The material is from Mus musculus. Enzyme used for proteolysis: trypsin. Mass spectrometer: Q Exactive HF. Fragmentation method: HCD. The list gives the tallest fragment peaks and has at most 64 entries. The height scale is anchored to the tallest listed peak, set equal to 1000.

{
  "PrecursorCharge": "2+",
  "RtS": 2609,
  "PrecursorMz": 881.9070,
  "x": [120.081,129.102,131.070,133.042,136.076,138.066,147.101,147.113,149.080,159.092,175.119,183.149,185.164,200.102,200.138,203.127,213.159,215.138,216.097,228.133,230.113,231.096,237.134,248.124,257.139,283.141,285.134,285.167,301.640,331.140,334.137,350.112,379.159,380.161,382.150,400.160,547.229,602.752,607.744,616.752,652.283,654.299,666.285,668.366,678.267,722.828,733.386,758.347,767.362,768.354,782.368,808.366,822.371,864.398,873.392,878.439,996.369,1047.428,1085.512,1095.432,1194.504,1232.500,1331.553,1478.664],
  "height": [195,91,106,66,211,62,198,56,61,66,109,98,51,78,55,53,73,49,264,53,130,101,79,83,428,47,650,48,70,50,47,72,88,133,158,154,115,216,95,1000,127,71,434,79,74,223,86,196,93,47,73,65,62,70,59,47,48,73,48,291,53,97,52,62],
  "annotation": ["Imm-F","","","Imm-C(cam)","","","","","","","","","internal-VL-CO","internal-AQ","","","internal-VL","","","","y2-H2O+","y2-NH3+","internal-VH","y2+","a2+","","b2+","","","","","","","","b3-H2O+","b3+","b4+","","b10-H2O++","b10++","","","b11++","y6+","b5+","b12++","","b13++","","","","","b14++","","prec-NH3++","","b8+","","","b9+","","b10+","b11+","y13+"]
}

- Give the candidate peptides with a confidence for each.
  HFDFMGTC[Carbamidomethyl]VHVLAQT - almost certain, 99%

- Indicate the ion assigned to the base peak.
  mz=616.752; ion=b10++; description=the first 10 residues (HFDFMGTCVH), charge 2+